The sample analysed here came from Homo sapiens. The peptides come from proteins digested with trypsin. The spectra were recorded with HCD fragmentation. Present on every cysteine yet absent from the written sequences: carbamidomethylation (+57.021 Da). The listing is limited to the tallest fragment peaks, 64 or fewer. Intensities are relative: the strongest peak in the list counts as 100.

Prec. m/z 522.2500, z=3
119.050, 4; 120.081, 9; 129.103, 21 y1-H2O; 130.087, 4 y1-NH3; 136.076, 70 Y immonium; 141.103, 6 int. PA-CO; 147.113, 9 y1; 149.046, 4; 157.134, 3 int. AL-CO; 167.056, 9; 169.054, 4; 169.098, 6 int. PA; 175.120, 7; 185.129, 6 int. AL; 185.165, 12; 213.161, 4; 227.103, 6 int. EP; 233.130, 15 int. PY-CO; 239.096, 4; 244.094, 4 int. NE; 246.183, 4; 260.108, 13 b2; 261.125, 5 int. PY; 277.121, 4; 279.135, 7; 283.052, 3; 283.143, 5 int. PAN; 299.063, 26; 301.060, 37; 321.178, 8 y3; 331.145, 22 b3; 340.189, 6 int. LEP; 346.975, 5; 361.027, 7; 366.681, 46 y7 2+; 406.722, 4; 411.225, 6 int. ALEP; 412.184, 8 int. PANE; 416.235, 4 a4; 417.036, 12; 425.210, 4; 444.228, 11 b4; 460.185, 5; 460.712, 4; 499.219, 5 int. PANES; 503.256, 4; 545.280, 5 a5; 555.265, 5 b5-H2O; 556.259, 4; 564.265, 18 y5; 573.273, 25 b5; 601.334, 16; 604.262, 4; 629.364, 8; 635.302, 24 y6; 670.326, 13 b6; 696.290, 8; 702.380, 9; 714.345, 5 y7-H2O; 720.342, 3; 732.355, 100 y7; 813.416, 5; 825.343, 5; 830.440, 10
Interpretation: MQALEPYPANESSK
How sure: secure
Modifications: none
Theoretical neutral mass: 1563.7239 Da
Precursor error: +2.7 ppm
Cleavages seen: 10 of 13
Species: Homo sapiens
Order not shown by the fragments: M1-Q2, N10-E11